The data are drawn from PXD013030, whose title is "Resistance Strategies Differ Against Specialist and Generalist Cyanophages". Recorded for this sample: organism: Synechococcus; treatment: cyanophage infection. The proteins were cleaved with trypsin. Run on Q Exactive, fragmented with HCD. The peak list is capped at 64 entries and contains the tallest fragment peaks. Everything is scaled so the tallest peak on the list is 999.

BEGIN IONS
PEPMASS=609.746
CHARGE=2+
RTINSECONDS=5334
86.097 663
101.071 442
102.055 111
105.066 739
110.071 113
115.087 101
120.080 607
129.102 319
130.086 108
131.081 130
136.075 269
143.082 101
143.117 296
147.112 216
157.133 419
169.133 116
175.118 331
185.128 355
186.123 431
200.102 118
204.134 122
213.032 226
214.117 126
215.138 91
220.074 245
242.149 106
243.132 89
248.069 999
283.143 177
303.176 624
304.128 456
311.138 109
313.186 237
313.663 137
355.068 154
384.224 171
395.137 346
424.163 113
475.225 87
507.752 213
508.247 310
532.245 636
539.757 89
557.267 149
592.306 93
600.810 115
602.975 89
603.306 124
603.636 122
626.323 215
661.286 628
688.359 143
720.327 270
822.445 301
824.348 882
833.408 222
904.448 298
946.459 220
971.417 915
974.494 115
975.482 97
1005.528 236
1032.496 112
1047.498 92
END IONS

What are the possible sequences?
SC[Carbamidomethyl]FYEGGDQR
Estimated confidence: 0.99

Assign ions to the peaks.
imm Q at 101.07 | imm E at 102.06 | imm F at 120.08 | imm Y at 136.08 | y1 at 175.12 | a2 at 220.07 | b2 at 248.07 | y2 at 303.18 | b3 at 395.14 | y4 at 475.23 | y5 at 532.25 | y6 at 661.29 | y7 at 824.35 | y8 at 971.42

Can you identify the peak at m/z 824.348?
At m/z 824.348 the ion is y7, which denotes the last 7 residues (YEGGDQR), charge 1+.

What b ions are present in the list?
b2 and b3.